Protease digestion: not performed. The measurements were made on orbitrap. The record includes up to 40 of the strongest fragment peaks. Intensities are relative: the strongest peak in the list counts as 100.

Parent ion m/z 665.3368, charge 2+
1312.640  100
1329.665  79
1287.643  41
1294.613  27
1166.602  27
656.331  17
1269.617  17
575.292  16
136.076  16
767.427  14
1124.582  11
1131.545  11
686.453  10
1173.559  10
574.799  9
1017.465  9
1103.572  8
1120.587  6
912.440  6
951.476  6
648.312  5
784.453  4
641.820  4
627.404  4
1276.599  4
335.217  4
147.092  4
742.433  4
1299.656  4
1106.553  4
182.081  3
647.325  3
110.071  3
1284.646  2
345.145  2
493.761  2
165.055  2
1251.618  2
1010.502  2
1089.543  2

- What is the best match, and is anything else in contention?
  1) RRLSRDSGGYY [secure, 99%]

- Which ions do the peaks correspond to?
  182.081 = y1 +Y; 345.145 = y2 +Y; 1017.465 = y9; 1173.559 = y10 +R; 335.217 = b5^2; 784.453 = b6 +D; 574.799 = b10^2; 767.427 = b6-NH3; 656.331 = precursor-H2O^2; 1329.665 = precursor; 136.076 = imm Y

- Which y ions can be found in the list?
  y1, y2, y9 and y10.

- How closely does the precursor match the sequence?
  The deviation from the calculated m/z of 665.3365 is +0.4 ppm.

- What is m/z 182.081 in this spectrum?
  m/z 182.081 is identified as y1, representing the last residue (Y), charge 1+.

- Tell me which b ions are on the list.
  b5, b6 and b10.